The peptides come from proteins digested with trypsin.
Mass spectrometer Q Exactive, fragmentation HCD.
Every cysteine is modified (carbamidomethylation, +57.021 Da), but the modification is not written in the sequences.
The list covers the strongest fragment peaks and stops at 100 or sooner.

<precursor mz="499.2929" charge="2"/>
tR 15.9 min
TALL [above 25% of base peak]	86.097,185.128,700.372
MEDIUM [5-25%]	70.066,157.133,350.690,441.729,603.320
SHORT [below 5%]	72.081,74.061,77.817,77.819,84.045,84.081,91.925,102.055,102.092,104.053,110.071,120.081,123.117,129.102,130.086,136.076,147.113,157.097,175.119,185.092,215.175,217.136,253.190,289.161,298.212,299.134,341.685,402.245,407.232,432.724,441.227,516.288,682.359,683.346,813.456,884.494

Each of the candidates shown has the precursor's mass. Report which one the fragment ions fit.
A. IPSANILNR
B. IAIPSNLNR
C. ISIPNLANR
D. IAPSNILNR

IAIPSNLNR (B). Matched ions (b and y): 4 for A, 12 for B, 3 for C and 7 for D.

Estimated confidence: firm
Fragment matches: 70.066 = P immonium; 86.097 = L/I immonium; 157.097 = internal PS-CO; 157.133 = a_2; 175.119 = y_1; 185.092 = internal PS; 185.128 = b_2; 289.161 = y_2; 298.212 = b_3; 299.134 = internal PSN; 341.685 = y_6-H2O++; 350.690 = y_6++; 402.245 = y_3; 407.232 = y_7++; 516.288 = y_4; 603.320 = y_5; 682.359 = y_6-H2O; 683.346 = y_6-NH3; 700.372 = y_6; 813.456 = y_7; 884.494 = y_8